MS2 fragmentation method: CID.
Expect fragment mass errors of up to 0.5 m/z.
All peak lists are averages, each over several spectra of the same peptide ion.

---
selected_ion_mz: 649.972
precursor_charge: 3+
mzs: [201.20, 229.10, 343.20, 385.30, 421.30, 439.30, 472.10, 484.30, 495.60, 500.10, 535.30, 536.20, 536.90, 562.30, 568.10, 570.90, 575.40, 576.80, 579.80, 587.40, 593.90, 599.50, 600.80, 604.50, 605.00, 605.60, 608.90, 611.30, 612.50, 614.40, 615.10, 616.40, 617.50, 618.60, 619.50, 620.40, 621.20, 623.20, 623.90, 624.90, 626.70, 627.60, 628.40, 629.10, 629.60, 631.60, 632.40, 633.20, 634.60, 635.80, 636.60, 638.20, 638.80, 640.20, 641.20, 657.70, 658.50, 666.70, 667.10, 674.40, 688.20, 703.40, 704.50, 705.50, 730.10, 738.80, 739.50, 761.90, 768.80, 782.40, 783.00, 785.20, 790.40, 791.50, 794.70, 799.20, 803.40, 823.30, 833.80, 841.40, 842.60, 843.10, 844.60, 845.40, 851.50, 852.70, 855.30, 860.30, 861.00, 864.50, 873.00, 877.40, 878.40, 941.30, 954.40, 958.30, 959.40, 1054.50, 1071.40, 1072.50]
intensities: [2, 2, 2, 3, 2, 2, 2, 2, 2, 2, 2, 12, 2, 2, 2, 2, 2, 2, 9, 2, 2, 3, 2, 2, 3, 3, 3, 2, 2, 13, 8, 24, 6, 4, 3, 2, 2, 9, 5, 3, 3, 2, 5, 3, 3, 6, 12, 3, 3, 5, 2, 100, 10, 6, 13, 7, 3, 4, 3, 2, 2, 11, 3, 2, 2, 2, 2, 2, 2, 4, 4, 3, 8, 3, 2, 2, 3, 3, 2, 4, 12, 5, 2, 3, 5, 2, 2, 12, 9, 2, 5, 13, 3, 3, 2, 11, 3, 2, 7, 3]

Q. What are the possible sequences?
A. DLNEDEELISSSPSEVGK, probability 99%

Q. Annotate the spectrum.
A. 616.40 y6 | 703.40 y7 +S | 790.40 y8 +S | 877.40 y9 +S | 803.40 y15^2+ | 343.20 b3 +DLN | 472.10 b4 +E | 845.40 b7 +DEE | 958.30 b8 +L | 1071.40 b9 +I | 536.20 b9^2+ | 579.80 b10^2+ +S | 623.20 b11^2+ +S | 614.40 b11-18^2+ | 860.30 y16^2+ or y9-17 | 617.50 y6 13C | 704.50 y7 13C | 791.50 y8 13C | 878.40 y9 13C | 959.40 b8 13C | 1072.50 b9 13C

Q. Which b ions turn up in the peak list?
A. b3, b4, b7, b8, b9, b10 and b11.

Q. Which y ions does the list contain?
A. y6, y7, y8, y9 and y15.

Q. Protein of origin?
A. Small ribosomal subunit protein mS45 (bot1, O60096), residues 267 to 284.

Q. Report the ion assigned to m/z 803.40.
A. Assignment for m/z 803.40: y15^2+, i.e. the last 15 residues (EDEELISSSPSEVGK), charge 2+.